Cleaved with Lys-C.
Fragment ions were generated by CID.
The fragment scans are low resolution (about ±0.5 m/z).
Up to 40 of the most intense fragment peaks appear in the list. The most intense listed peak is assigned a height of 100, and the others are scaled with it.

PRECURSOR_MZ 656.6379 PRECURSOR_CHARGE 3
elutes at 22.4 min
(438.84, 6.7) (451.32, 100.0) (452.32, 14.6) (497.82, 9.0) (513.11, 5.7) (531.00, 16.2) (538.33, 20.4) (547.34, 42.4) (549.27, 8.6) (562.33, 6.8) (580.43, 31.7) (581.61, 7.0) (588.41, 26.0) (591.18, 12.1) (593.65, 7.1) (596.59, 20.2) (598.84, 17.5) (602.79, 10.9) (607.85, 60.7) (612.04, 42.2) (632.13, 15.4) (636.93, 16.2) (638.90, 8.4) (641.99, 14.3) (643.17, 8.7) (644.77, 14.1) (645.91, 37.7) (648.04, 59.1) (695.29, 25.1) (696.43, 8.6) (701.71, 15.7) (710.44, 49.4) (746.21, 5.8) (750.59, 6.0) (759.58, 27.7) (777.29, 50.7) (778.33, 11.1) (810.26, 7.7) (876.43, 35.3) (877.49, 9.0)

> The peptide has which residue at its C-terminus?
That is lysine (K).

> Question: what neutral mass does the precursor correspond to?
By the relation M = (m/z − 1.00728) × 3, M is 1966.892 Da.

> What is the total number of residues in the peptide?
Number of residues: 11.

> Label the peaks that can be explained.
438.84: b5^2+
451.32: y1
452.32: y1 isotope
497.82: y6-98^2+
513.11: b6-18^2+
531.00: b7-98^2+
549.27: b2
562.33: y2-18
580.43: y2
581.61: y2 isotope
588.41: b8-98^2+
596.59: y7^2+
612.04: y8-98^2+
645.91: b9-98^2+
695.29: y3
696.43: y3 isotope
710.44: y9^2+ or b10-98^2+
759.58: b10^2+
777.29: b4
778.33: b4 isotope
810.26: y4
876.43: b5
877.49: b5 isotope

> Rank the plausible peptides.
[TMTpro]-DEVEVS[Phospho]DDDEK[TMTpro] [99%]

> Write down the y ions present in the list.
y1, y2, y3, y4 and y7.

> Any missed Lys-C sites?
The peptide contains none.

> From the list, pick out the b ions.
b2, b4, b5 and b10.